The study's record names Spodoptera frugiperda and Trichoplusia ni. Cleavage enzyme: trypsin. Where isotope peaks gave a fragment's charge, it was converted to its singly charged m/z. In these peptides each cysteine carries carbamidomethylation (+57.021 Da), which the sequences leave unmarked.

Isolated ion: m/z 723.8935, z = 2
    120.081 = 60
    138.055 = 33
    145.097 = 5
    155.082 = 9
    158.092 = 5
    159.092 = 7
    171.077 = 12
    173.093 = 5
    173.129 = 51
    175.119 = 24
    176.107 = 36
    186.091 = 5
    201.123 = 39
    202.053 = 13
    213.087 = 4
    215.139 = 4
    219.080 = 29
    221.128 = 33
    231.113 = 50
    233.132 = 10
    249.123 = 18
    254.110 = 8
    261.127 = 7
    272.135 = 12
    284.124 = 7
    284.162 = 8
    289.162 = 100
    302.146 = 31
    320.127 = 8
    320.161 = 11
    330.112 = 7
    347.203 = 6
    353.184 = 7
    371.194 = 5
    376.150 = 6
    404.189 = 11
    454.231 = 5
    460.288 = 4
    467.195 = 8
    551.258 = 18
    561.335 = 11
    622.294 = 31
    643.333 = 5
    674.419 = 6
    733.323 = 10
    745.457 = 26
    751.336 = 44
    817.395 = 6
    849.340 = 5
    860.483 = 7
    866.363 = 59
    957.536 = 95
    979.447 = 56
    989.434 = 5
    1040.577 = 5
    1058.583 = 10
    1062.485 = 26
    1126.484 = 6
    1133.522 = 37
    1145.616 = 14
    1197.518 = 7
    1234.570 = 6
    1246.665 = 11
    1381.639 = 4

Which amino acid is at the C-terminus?
Arginine, symbol R.

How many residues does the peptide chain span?
Its length is 14 residues.

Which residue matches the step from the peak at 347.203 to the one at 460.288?
The gap comes to 113.085. The residue that fits is leucine or isoleucine (L/I), residue mass 113.084.

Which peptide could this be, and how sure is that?
  SLTSTPDALTIATR (0.99)

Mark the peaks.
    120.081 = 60 [n/a]
    138.055 = 33 [n/a]
    145.097 = 5 [n/a]
    155.082 = 9 [n/a]
    158.092 = 5 [y1-NH3]
    159.092 = 7 [n/a]
    171.077 = 12 [n/a]
    173.093 = 5 [n/a]
    173.129 = 51 [a2]
    175.119 = 24 [y1]
    176.107 = 36 [n/a]
    186.091 = 5 [n/a]
    201.123 = 39 [b2]
    202.053 = 13 [n/a]
    213.087 = 4 [n/a]
    215.139 = 4 [n/a]
    219.080 = 29 [n/a]
    221.128 = 33 [n/a]
    231.113 = 50 [n/a]
    233.132 = 10 [n/a]
    249.123 = 18 [n/a]
    254.110 = 8 [n/a]
    261.127 = 7 [n/a]
    272.135 = 12 [n/a]
    284.124 = 7 [int. PDA]
    284.162 = 8 [b3-H2O]
    289.162 = 100 [n/a]
    302.146 = 31 [n/a]
    320.127 = 8 [n/a]
    320.161 = 11 [n/a]
    330.112 = 7 [n/a]
    347.203 = 6 [y3]
    353.184 = 7 [n/a]
    371.194 = 5 [b4-H2O]
    376.150 = 6 [n/a]
    404.189 = 11 [n/a]
    454.231 = 5 [n/a]
    460.288 = 4 [y4]
    467.195 = 8 [n/a]
    551.258 = 18 [n/a]
    561.335 = 11 [y5]
    622.294 = 31 [n/a]
    643.333 = 5 [n/a]
    674.419 = 6 [y6]
    733.323 = 10 [n/a]
    745.457 = 26 [y7]
    751.336 = 44 [n/a]
    817.395 = 6 [n/a]
    849.340 = 5 [n/a]
    860.483 = 7 [y8]
    866.363 = 59 [n/a]
    957.536 = 95 [y9]
    979.447 = 56 [n/a]
    989.434 = 5 [n/a]
    1040.577 = 5 [y10-H2O]
    1058.583 = 10 [y10]
    1062.485 = 26 [n/a]
    1126.484 = 6 [n/a]
    1133.522 = 37 [n/a]
    1145.616 = 14 [y11]
    1197.518 = 7 [n/a]
    1234.570 = 6 [n/a]
    1246.665 = 11 [y12]
    1381.639 = 4 [n/a]

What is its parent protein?
Adenosine deaminase-like protein (LOC118263686, A0A9R0EG31, Spodoptera frugiperda), residues 73 to 86; the same sequence is also encoded elsewhere (other genes: 1).

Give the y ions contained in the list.
y1, y3, y4, y5, y6, y7, y8, y9, y10, y11 and y12.